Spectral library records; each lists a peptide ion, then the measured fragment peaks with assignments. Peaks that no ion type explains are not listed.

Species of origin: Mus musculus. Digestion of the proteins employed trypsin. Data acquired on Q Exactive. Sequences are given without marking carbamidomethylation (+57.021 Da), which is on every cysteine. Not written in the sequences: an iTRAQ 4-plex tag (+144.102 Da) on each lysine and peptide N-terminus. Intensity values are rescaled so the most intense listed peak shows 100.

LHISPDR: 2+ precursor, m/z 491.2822
110.071:100 = imm. H
145.108:51 = tag ion
175.119:59 = y1
370.172:14 = y3-NH3
395.252:12 = b2
474.231:31 = y4
587.315:34 = y5
724.374:43 = y6
Probability: 95%

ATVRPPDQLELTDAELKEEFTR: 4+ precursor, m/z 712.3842
120.081:37 = imm. F
145.109:33 = tag ion
175.119:61 = y1
423.235:13 = y3
441.251:71 = b7 2+
477.261:15 = y6 2+
505.281:36 = b8 2+
533.804:61 = y7 2+
552.277:30 = y4
555.338:25 = b4-NH3
561.822:24 = b9 2+
626.345:76 = b10 2+
633.844:100 = y9 2+
681.322:26 = y5
682.884:19 = b11 2+
707.881:16 = precursor-H2O 4+
790.925:49 = b13 2+
862.945:17 = y13 2+
877.795:20 = y21 3+
881.493:14 = b7
953.517:24 = y6
1066.599:17 = y7
1251.676:16 = b10
Probability: 99%

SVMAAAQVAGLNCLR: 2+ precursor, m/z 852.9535
145.108:93 = tag ion
158.092:24 = y1-NH3
175.119:100 = y1
232.141:69 = b1
288.203:21 = y2
303.215:27 = a2
331.209:74 = b2
434.256:29 = a3
462.250:71 = b3
533.288:74 = b4
604.326:36 = b5
675.358:24 = b6
803.420:45 = b7
902.490:29 = b8
1030.548:32 = b10
1101.582:42 = y10
1172.617:53 = y11
1243.660:41 = y12
Probability: 99%

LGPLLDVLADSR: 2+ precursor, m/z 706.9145
145.108:34 = tag ion
158.092:6 = y1-NH3
175.119:22 = y1
230.198:10 = a1
245.124:6 = y2-NH3
258.193:17 = b1
262.151:100 = y2
268.165:5 = internal GPL
439.254:5 = internal PLLD
497.357:11 = a4
525.352:16 = b4
561.298:5 = y5
610.440:5 = a5
638.437:5 = b5
660.368:32 = y6
753.463:27 = b6
775.394:13 = y7
852.531:9 = b7
888.480:12 = y8
1098.613:15 = y10
1151.681:6 = b10
1155.636:50 = y11
Probability: 99%